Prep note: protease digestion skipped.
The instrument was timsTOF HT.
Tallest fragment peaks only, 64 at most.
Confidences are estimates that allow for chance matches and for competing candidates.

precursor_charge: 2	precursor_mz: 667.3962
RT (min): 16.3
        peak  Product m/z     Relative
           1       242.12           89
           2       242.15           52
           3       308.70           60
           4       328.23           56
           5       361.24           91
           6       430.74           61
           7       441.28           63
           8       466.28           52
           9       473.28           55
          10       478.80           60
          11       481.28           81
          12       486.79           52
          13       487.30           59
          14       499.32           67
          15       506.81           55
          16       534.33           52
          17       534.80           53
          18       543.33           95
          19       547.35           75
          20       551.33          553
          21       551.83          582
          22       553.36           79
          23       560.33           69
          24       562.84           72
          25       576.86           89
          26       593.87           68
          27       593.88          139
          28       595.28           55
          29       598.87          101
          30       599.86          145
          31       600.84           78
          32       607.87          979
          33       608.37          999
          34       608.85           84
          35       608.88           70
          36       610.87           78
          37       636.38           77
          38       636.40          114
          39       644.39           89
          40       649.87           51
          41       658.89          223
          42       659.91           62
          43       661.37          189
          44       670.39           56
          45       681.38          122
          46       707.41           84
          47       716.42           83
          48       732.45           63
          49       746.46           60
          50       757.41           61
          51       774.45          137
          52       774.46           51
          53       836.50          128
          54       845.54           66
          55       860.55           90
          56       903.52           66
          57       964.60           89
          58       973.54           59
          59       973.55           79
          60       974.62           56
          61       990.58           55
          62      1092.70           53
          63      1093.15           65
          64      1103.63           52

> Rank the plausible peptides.
[Acetyl]-AQKKYLQAKLT, probability 0.99

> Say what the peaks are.
608.37	b10++ isotope
607.87	b10++
551.83	b9++ isotope
551.33	b9++
658.89	precursor-NH3++
661.37	b5
774.45	b6
836.50	y7
598.87	b10-H2O++
361.24	y3
242.12	b2
964.60	y8
481.28	b4-NH3
973.55	b8
610.87	y10++
560.33	y5
441.28	internal-LQAK
757.41	b6-NH3
746.46	a6
1092.70	y9

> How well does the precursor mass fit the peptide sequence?
The expected m/z is 667.3955, making the error +1.0 ppm.